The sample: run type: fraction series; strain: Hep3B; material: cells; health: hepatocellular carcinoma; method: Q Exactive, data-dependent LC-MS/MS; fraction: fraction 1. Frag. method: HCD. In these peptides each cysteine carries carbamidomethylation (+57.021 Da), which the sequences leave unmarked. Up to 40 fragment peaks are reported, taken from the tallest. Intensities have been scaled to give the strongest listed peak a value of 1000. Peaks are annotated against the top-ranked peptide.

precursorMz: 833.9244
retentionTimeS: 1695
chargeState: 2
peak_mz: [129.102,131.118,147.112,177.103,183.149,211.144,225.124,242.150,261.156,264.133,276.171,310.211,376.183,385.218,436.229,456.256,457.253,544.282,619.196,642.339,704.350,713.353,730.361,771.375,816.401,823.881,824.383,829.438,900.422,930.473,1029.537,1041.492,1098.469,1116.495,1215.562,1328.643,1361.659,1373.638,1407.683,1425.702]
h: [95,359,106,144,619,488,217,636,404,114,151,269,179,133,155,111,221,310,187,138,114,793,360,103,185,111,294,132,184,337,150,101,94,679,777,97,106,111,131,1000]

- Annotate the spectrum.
  1425.70,y_12
713.35,y_12 2+
1215.56,y_10
1116.50,y_9
242.15,b_2
183.15,internal PI-CO
211.14,internal PI
310.21,internal PIV
225.12,b_2-NH3
900.42,y_7
642.34,y_5
385.22,y_3
1407.68,y_12-H2O
704.35,y_12-H2O 2+
456.26,y_4
147.11,y_1
771.38,y_6
1328.64,y_11
129.10,y_1-H2O

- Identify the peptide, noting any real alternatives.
  1) LQPIVSEEEWAHTK (99%)

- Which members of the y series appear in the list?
  y1, y3, y4, y5, y6, y7, y9, y10, y11 and y12.

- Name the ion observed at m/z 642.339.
  m/z 642.339: y_5, the last 5 residues (WAHTK), charge 1+.

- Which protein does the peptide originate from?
  Carnitine O-acetyltransferase (CRAT, P43155), residues 54 to 67.

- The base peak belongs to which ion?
  The peak at m/z 1425.702 is the ion y_12, which here means the last 12 residues (PIVSEEEWAHTK), charge 1+.